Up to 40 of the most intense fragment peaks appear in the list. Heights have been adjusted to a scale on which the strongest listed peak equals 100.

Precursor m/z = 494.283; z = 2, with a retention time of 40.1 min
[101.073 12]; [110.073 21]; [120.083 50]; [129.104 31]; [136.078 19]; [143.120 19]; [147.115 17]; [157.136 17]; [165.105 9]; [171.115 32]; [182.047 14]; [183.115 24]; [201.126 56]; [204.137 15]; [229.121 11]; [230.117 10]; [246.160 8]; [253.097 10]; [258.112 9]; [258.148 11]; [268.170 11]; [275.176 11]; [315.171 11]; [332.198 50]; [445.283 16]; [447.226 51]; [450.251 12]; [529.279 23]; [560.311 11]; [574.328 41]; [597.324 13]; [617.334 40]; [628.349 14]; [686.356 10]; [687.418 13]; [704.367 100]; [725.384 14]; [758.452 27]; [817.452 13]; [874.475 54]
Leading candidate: IGISGLN(deam)GAGK
Certainty: 0.99
Monoisotopic mass: 986.5397 Da | Bonds covered: 10 of 10 | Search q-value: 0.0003 | Measured neutral mass: 986.551 Da | Residues whose order the peaks leave open: none
Interpreted peaks: y1-H2O+ 129.104, a2+ 143.120, y1+ 147.115, b2+ 171.115, int. IS-H2O 183.115, int. IS 201.126, y2+ 204.137, int. LN(deam) 229.121, y3-NH3+ 258.148, y3+ 275.176, y4-NH3+ 315.171, y4+ 332.198, y5+ 447.226, y6+ 560.311, y7+ 617.334, y8-H2O+ 686.356, y8+ 704.367, y9+ 817.452, y10+ 874.475

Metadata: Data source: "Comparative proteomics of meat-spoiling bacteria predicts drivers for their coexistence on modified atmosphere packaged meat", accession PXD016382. Conditions of this sample: material: bacterial cells; medium: meat simulation medium; time: exponential growth phase. The peptides result from digestion with trypsin. Acquisition: HCD on Q Exactive HF-X.